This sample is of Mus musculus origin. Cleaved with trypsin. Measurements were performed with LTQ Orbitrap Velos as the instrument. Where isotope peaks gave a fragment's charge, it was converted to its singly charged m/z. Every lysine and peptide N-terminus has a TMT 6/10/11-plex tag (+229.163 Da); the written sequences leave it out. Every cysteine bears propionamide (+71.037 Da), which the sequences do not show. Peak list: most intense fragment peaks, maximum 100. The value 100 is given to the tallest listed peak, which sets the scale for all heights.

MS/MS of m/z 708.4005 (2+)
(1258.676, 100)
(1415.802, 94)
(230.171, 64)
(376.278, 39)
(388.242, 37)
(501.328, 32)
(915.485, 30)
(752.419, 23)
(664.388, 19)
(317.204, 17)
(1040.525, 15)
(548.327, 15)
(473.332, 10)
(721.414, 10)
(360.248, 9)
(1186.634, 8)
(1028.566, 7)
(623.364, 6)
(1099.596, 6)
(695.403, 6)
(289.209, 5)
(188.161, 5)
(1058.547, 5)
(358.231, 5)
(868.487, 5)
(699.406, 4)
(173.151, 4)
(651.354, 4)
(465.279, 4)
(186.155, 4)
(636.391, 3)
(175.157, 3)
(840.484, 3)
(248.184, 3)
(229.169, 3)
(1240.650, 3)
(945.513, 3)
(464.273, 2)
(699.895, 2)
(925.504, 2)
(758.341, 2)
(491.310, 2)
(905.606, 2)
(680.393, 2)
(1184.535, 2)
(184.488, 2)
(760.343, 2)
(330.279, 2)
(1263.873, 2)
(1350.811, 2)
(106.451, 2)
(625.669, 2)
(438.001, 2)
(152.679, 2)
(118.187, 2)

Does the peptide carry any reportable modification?
Modifications to report: none.

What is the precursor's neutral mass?
1414.786 Da [(m/z − 1.00728) × 2].

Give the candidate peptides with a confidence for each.
SAIYGFGDK (prob. 99%)

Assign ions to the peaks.
376.278,y1
491.310,y2
548.327,y3
695.403,y4
752.419,y5
915.485,y6
1028.566,y7
1099.596,y8
317.204,b1
388.242,b2
501.328,b3
664.388,b4
721.414,b5
868.487,b6
925.504,b7
1040.525,b8
289.209,a1
360.248,a2
473.332,a3
840.484,a6
699.406,prec-H2O^2
699.895,prec-NH3^2
1415.802,prec
230.171,whole tag

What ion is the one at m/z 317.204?
The identity of the m/z 317.204 peak is b1: the first residue (S), charge 1+.